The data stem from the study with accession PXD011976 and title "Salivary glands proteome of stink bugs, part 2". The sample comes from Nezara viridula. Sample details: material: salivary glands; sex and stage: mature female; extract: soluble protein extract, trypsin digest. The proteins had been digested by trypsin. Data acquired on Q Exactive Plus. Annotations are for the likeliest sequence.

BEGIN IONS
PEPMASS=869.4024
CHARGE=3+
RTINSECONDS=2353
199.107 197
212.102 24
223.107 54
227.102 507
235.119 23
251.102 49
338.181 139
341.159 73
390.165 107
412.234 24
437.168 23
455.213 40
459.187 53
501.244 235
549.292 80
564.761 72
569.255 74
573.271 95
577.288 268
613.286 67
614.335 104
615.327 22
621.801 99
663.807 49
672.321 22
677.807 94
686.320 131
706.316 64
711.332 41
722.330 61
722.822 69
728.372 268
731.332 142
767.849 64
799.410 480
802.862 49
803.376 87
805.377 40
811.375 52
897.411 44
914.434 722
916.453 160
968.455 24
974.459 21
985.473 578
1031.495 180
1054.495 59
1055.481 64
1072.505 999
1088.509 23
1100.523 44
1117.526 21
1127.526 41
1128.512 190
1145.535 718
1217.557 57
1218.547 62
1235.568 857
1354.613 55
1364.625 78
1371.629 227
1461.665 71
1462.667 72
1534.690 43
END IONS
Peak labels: 199.107 int. PE-CO, 212.102 int. NP, 223.107 int. YS-CO, 227.102 int. PE, 235.119 int. HP, 251.102 int. YS, 338.181 y2, 341.159 b3, 390.165 int. PEY, 437.168 int. YSAD, 455.213 int. PEID, 501.244 y3, 549.292 a5, 564.761 b10-NH3++, 569.255 int. PEIDN, 573.271 b10++, 577.288 b5, 613.286 b11-NH3++, 614.335 y4, 621.801 b11++, 677.807 b12-NH3++, 686.320 b12++, 722.330 y12-H2O++, 722.822 y12-NH3++, 728.372 y5, 731.332 y12++, 767.849 b13++, 799.410 y6, 802.862 b14-NH3++, 803.376 b7, 811.375 b14++, 897.411 y7-NH3, 914.434 y7, 968.455 y8-NH3, 985.473 y8, 1031.495 b9, 1054.495 y9-H2O, 1055.481 y9-NH3, 1072.505 y9, 1127.526 b10-H2O, 1128.512 b10-NH3, 1145.535 b10, 1217.557 y10-H2O, 1218.547 y10-NH3, 1235.568 y10, 1354.613 b12-NH3, 1364.625 y11, 1371.629 b12, 1461.665 y12, 1462.667 y12 isotope, 1534.690 b13
Candidate peptides:
1) GPWVHPEIDNPEYSADANLYYR	0.99
Modifications: none
Elemental formula: C119H164N30O37
Calculated mass: 2605.1874 Da
Mass error: -0.8 ppm
Share of listed intensity explained: 94%
Backbone bonds with an ion: 15 of 21
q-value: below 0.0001
Protein's organism: Nezara viridula
Precursor neutral mass: 2605.185 Da
Residues the ladder does not order: G1-W3, V4-H5, P6-E7, I8-D9, Y21-R22